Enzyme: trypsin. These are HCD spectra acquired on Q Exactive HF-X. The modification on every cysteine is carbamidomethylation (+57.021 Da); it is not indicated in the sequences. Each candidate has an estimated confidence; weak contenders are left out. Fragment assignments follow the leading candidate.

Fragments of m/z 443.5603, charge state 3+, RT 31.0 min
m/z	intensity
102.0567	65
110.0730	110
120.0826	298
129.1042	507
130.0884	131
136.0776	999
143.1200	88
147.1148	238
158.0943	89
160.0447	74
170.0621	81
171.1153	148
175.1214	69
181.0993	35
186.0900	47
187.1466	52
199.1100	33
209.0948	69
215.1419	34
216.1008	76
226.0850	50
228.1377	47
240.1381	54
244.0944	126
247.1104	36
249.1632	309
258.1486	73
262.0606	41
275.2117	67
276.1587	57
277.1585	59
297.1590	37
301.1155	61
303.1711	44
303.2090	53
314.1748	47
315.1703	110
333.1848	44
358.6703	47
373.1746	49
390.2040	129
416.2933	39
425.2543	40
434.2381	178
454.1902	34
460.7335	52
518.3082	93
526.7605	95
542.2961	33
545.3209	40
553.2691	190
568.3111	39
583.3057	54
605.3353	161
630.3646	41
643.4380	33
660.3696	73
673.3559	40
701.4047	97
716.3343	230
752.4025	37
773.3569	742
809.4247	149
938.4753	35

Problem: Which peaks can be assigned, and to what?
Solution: 147.1148 is y1 +K, 275.2117 is y2 +K, 518.3082 is y5 +GGE, 605.3353 is y6 +S, 303.1711 is y6^2, 752.4025 is y7 +F, 809.4247 is y8 +G, 938.4753 is y9 +E, 526.7605 is y10^2 +N, 583.3057 is y11^2 +L, 277.1585 is b2 +YL, 129.1042 is y1-H2O, 130.0884 is y1-NH3, 460.7335 is y9-H2O^2, 249.1632 is a2, 226.0850 is GGE-H2O internal, 244.0944 is GGE internal, 297.1590 is GEK-H2O internal, 315.1703 is GEK internal, 102.0567 is immonium E, 120.0826 is immonium F, 136.0776 is immonium Y

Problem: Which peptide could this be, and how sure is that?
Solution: YLNEGFSGGEKK
Probability: 99%
Probably co-isolated: LGYYNEK, 2+, precursor 443.72. Ions: 171.1153 is b2, 276.1587 is y2, 390.2040 is y3, 553.2691 is y4, 716.3343 is y5, 773.3569 is y6